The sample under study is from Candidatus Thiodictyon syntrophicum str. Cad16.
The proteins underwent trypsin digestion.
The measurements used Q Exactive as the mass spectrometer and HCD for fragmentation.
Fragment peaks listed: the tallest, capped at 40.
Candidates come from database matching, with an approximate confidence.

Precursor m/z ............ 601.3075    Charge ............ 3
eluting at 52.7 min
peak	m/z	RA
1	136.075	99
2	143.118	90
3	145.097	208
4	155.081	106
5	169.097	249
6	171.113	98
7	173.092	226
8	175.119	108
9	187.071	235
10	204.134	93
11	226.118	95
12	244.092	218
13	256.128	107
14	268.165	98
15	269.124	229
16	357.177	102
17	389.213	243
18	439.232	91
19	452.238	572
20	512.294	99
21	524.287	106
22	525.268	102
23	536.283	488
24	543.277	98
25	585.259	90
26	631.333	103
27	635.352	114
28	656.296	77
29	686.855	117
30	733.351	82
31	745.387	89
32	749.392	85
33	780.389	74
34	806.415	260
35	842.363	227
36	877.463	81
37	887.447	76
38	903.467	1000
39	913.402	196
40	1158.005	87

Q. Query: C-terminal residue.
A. The residue is lysine (K).

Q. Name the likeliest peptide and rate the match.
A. TATTPAVGEAPGNVFGQGK
Probability: 0.99

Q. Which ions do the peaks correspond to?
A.
y2+	204.134
y4+	389.213
y5+	536.283
y6+	635.352
y7+	749.392
y8+	806.415
y9+	903.467
y9++	452.238
b2+	173.092
b6+	543.277
b2-H2O+	155.081
b3-H2O+	256.128
b4-H2O+	357.177
b6-H2O+	525.268
a2+	145.097
int(AV-CO)	143.118
int(PA)	169.097
int(AV)	171.113
int(GE)	187.071
int(APG)	226.118
int(PAV)	268.165
int(PGN)	269.124

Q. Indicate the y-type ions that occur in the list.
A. y2, y4, y5, y6, y7, y8 and y9.

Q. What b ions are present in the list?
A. b2 and b6.

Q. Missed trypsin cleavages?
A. Count: 0.